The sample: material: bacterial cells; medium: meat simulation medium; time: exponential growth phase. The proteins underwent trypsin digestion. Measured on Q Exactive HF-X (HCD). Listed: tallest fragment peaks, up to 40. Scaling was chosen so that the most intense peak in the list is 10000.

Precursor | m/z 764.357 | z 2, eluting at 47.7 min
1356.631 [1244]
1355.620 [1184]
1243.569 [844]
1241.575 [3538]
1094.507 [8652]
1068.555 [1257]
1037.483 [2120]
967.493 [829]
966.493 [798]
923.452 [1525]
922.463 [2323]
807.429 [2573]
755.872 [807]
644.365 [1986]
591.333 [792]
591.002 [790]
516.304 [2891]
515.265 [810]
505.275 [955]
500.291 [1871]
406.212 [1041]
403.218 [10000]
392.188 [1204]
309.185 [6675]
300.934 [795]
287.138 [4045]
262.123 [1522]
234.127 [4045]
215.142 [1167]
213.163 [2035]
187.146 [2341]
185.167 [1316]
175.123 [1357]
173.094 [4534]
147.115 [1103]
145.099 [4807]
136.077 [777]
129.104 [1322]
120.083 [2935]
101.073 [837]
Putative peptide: TANFGDDYQLPMR
Estimated probability: 99%
Chemical formula: C66H98N18O22S; Calculated mass: 1526.6824 Da; Share of listed intensity explained: 67%; Backbone bonds with an ion: 10 of 12; Stretches of unproven order: T1-A2, P11-M12
Fragment assignments:
| m/z | ion |
|---|---|
| 101.073 | immonium Q |
| 120.083 | immonium F |
| 136.077 | immonium Y |
| 145.099 | a2 |
| 173.094 | b2 |
| 175.123 | y1 |
| 234.127 | int NF-CO |
| 262.123 | int NF |
| 287.138 | b3 |
| 403.218 | y3 |
| 516.304 | y4 |
| 644.365 | y5 |
| 807.429 | y6 |
| 922.463 | y7 |
| 1037.483 | y8 |
| 1094.507 | y9 |
| 1241.575 | y10 |
| 1355.620 | y11 |
| 1356.631 | y11 iso1 |